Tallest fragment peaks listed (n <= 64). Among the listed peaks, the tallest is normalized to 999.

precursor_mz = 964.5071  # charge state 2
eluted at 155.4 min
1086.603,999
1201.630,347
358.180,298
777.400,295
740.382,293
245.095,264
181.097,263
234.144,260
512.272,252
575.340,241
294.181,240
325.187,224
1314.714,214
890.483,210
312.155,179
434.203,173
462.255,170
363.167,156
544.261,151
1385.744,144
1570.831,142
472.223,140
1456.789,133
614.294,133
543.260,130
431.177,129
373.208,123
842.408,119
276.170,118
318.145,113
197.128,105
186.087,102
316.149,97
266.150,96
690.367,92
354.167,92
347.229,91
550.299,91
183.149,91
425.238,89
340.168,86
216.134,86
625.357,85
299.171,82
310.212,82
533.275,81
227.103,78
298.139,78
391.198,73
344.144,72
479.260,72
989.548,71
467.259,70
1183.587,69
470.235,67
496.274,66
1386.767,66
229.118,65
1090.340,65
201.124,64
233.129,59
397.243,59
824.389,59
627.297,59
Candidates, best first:
1. M(+15.99)PLNAAIDPVLSDIDLSK 0.99
Mass error: +1.3 ppm
Matched intensity: 77%
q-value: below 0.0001
Taxon: Chlorobaculum tepidum
Precursor neutral mass: 1927.000 Da
Stretches of unproven order: M1-P2, S17-K18
Fragment matches:
181.097: b2-CH4SO
186.087: int(NA)
197.128: int(PV)
201.124: int(LS)
216.134: y2-H2O
229.118: int(ID)
234.144: y2
245.095: b2
294.181: b3-CH4SO
298.139: int(LSD-H2O)
299.171: int(LNA)
310.212: int(PVL)
312.155: int(DPV)
316.149: int(LSD)
325.187: int(PLN)
340.168: b3-H2O
344.144: int(DID)
347.229: y3
358.180: b3
397.243: int(PVLS)
425.238: int(IDPV)
431.177: int(SDID)
462.255: y4
467.259: int(PLNAA)
472.223: b4
479.260: b5-CH4SO
512.272: int(PVLSD)
543.260: b5
550.299: b6-CH4SO
575.340: y5
614.294: b6
625.357: int(PVLSDI)
690.367: y6
777.400: y7
842.408: b8
890.483: y8
989.548: y9
1086.603: y10
1201.630: y11
1314.714: y12
1385.744: y13
1456.789: y14
1570.831: y15

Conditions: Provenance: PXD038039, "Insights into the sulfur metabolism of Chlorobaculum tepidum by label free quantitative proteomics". The biological material was derived from Chlorobaculum tepidum TLS. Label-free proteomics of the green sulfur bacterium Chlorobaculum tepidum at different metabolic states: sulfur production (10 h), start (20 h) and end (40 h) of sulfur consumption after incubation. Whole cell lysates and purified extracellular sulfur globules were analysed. Sample conditions: material: whole cell lysate; time: 20 hours post incubation. The digestion used trypsin. The peptide ions were fragmented by HCD.